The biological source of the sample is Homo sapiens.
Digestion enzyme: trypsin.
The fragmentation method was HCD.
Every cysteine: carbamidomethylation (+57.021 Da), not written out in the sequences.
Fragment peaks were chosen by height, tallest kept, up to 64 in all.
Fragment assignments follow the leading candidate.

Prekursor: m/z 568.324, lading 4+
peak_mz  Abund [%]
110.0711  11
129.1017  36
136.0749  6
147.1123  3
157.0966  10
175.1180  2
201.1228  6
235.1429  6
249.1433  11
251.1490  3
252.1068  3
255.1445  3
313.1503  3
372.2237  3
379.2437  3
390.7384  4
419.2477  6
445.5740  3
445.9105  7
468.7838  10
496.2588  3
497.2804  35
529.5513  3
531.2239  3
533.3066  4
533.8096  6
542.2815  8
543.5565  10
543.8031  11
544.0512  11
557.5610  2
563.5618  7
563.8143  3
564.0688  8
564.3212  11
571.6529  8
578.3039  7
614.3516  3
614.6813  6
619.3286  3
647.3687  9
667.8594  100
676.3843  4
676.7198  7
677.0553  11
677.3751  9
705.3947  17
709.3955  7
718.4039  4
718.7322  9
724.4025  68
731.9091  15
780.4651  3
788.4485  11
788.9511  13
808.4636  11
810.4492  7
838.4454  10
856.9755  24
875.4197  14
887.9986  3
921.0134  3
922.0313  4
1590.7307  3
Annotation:
175.1180,y1+ +R
497.2804,y5+
249.1433,y5++
810.4492,y8+ +AIE
533.3066,y10++ +RV
619.3286,y12++ +GD
667.8594,y13++ +P
445.5740,y13+++
731.9091,y14++ +K
788.4485,y15++ +L
856.9755,y16++ +H
571.6529,y16+++
614.3516,y17+++ +K
647.3687,y18+++ +V
676.3843,y19+++ +S
705.3947,y20+++ +S
724.4025,y21+++ +G
543.5565,y21++++
157.0966,b2+ +VG
808.4636,b8+
468.7838,b9++ +K
255.1445,y2-NH3+
313.1503,b4-H2O+
677.3751,b7-H2O+
129.1017,a2+
780.4651,a8+
563.8143,prec-H2O++++
564.0688,prec-NH3++++
251.1490,internal-HL
379.2437,internal-KHL
110.0711,immonium H
543.8031,y21++++ M+1
544.0512,y21++++ M+2
564.3212,prec-NH3++++ M+1
614.6813,y17+++ M+1
676.7198,y19+++ M+1
677.0553,y19+++ M+2
788.9511,y15++ M+1
Likeliest peptide: VGSSVKHLKPGDRVAIEPGAPR [firm]
Modified residues: none
Theoretical neutral mass: 2269.2655 Da
Cleavages seen: 14 of 21
Organism: Homo sapiens
Precursor neutral mass: 2269.267 Da
Order taken from the database: G11-D12, R13-V14, A15-E17, P18-P21